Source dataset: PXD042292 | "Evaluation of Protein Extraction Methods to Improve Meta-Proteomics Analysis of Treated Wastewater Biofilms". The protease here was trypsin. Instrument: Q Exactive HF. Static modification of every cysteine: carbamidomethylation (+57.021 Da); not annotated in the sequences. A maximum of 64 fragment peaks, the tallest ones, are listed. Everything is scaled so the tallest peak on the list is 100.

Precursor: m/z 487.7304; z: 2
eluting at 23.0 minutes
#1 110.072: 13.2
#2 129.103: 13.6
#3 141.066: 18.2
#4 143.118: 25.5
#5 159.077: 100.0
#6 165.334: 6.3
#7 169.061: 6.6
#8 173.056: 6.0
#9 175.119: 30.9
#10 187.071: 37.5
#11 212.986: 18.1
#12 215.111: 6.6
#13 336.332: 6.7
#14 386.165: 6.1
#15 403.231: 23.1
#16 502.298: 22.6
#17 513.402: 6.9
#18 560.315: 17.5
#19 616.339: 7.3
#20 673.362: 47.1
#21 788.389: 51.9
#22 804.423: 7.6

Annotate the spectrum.
  175.119 y1 +R
  403.231 y3 +VE
  502.298 y4 +V
  616.339 y5 +N
  673.362 y6 +G
  788.389 y7 +D
  187.071 b2 +DA
  169.061 b2-H2O
  159.077 a2
  173.056 DG internal
  386.165 DGNV internal

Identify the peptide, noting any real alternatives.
{"DADGNVVER": "high"}

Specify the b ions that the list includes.
b2.

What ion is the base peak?
The annotation at m/z 159.077 is a2, which stands for the first 2 residues (DA), charge 1+, minus CO.